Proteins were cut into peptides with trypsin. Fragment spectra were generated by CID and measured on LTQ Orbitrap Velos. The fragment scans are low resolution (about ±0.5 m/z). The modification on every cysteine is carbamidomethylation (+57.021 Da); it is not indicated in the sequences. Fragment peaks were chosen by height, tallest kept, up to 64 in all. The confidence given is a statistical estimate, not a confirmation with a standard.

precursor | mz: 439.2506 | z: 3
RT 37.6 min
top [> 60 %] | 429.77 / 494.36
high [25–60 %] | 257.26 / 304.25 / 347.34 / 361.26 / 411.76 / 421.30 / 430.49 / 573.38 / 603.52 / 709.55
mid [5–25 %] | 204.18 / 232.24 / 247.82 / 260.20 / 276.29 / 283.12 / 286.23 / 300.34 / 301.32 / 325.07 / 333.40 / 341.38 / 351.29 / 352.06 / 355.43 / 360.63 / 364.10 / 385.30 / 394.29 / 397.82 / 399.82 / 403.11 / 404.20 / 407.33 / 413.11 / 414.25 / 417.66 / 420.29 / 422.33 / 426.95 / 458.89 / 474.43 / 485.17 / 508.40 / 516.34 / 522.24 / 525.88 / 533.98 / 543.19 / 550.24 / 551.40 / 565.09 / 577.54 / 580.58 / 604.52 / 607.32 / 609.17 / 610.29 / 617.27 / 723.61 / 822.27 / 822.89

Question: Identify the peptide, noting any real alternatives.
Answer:
- VGDKPIVLFDGR (0.99)

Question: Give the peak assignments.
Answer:
232.24 y2
247.82 y4(2+)
304.25 y5(2+)
347.34 y3
355.43 b7(2+)
411.76 b8(2+)
458.89 y8(2+)
494.36 y4
533.98 b10-H2O(2+)
543.19 b10(2+)
580.58 y10(2+)
607.32 y5
609.17 y11(2+)
709.55 b7

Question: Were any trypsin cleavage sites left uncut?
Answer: None present.